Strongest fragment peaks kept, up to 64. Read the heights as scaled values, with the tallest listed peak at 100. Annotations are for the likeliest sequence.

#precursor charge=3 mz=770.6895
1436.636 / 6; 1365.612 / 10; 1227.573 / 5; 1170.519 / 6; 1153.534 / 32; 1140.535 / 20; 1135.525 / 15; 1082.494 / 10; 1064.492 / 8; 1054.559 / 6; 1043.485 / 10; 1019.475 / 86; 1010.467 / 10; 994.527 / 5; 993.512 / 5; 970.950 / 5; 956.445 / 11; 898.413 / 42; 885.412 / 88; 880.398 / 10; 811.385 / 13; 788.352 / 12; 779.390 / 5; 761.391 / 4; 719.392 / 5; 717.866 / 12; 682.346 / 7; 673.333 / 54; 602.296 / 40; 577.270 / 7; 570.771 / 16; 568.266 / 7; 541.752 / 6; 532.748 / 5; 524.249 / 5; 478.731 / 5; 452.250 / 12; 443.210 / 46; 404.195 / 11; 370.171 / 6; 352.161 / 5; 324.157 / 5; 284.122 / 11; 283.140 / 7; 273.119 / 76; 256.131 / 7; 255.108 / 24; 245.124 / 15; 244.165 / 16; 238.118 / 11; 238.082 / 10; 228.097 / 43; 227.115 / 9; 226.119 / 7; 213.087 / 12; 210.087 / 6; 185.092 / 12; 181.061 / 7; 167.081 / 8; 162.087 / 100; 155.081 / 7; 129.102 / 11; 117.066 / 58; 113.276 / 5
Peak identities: y8 885.412, y19^2+ 1019.475, b2 273.119, a1 117.066, y6 673.333, y8^2+ 443.210, y5 602.296, b2-H2O 255.108, y11 1140.535, y11^2+ 570.771, y2 244.165, a2 245.124, internal-PD 213.087, internal-PPEK 452.250, internal-SP 185.092, internal-PSA-H2O 238.118, y1-H2O 129.102, y9 956.445, y3 404.195, internal-APD 284.122, y19-H2O^2+ 1010.467, y10 1043.485, internal-SP-H2O 167.081, internal-PSA 256.131, internal-QP 226.119, b3 370.171, b10 1170.519, y12 1227.573, internal-PPE 324.157, y9^2+ 478.731, y18^2+ 970.950, b3-H2O 352.161
Sequence: (cam)-SQPPEKTEESPSAPDAPTC(cam)PK
Assignment confidence: moderate, 70%
Could also be: none close

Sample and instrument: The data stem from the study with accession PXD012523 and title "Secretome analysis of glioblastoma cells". Sample source (organism): Homo sapiens. Sample details: strain: LN308 glioblastoma cell line; material: conditioned medium (secretome); medium: serum-free DMEM; extract: ethanol-precipitated proteins, tryptic digest. Digest: trypsin. Instrument: Q Exactive (fragmentation by HCD).